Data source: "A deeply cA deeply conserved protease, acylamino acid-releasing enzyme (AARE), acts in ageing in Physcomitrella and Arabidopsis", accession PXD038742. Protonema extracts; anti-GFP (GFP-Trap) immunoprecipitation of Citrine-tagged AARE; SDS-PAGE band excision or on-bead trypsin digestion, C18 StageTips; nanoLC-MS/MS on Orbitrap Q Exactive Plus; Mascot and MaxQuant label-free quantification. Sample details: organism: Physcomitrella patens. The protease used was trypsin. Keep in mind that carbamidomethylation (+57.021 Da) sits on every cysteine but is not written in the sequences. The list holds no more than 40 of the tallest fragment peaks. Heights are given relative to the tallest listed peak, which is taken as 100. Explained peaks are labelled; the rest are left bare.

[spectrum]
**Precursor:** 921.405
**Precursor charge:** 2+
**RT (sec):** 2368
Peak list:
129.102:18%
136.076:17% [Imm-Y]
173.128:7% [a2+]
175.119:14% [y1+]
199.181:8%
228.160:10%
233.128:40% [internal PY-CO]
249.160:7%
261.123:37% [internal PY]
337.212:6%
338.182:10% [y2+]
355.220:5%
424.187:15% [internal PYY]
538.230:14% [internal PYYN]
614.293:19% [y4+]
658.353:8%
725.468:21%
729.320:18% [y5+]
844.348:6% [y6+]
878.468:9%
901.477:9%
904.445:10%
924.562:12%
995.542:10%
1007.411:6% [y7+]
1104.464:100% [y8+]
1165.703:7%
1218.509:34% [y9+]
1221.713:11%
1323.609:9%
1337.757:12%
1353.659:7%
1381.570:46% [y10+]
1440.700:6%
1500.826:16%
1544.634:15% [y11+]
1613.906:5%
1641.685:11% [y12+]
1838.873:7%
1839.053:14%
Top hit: VTPYYNPYDDFEYR
How sure: firm
Competing matches: none found
Modified residues: none
Calculated monoisotopic mass: 1840.7944 Da
Explained intensity: 64%
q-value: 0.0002
Protein match: HMA domain-containing protein (LOC112277510, A0A2K1IEJ7)
Residues: 180-193
Observed mass: 1840.795 Da